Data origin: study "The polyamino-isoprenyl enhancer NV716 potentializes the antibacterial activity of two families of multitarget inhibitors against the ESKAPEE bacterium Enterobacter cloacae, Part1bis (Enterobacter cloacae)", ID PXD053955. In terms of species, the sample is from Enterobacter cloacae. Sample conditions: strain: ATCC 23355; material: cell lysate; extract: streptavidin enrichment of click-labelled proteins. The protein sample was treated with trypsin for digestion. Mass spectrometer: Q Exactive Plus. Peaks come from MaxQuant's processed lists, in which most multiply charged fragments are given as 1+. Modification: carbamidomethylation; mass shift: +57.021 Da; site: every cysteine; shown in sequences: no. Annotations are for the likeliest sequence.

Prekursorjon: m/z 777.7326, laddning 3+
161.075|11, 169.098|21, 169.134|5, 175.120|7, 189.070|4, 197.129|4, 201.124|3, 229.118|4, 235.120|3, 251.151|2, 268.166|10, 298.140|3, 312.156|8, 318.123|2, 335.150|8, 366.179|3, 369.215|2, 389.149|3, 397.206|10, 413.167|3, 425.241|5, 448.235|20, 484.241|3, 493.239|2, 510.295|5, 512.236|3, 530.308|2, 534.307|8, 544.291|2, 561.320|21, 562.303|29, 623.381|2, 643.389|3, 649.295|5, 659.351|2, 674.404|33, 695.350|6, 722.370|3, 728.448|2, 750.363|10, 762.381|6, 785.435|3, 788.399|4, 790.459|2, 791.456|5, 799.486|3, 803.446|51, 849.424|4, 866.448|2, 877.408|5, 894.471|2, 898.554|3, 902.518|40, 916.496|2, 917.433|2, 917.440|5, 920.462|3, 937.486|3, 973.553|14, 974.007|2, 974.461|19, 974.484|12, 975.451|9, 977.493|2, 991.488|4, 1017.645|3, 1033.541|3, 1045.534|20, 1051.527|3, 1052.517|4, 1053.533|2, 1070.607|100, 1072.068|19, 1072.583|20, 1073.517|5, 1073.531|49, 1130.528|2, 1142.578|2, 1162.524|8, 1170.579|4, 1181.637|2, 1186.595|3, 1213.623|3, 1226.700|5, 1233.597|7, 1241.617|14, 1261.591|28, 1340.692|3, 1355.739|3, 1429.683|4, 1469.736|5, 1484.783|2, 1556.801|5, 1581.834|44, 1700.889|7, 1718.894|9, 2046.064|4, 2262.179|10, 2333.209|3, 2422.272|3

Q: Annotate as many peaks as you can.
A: 175.120 (y1 +R), 335.150 (y2 +C), 448.235 (y3 +L), 561.320 (y4 +I), 674.404 (y5 +L), 803.446 (y6 +E), 902.518 (y7 +V), 973.553 (y8 +A), 1070.607 (y9 +P), 1226.700 (y11 +GV), 1355.739 (y12 +E), 1484.783 (y13 +E), 1581.834 (y14 +P), 1718.894 (y15 +H), 916.496 (y16^2 +I), 974.007 (y17^2 +D), 2046.064 (y18 +V), 1072.068 (y19^2 +P), 189.070 (b2 +GM), 750.363 (b7), 1162.524 (b11), 1261.591 (b12 +V), 1429.683 (b14 +PA), 318.123 (y2-17), 544.291 (y4-17), 785.435 (y6-18), 1700.889 (y15-18), 161.075 (a2), 722.370 (a7), 1233.597 (a12), 169.098 (internal PA), 169.134 (internal PV-28), 197.129 (internal PV), 201.124 (internal DI-28), 229.118 (internal DI), 235.120 (internal HP), 251.151 (internal IH), 268.166 (internal VPA), 312.156 (internal PVD), 366.179 (internal DIH), 397.206 (internal PAVE), 413.167 (internal PEEG), 425.241 (internal PVDI), 510.295 (internal PAVEL), 512.236 (internal PEEGV), 562.303 (internal PVDIH), 623.381 (internal PAVELI), 659.351 (internal PVDIHP)

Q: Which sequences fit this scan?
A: GMPVDIHPEEGVPAVELILCR
Posterior probability: 0.99

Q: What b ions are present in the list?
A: b2, b7, b11, b12 and b14.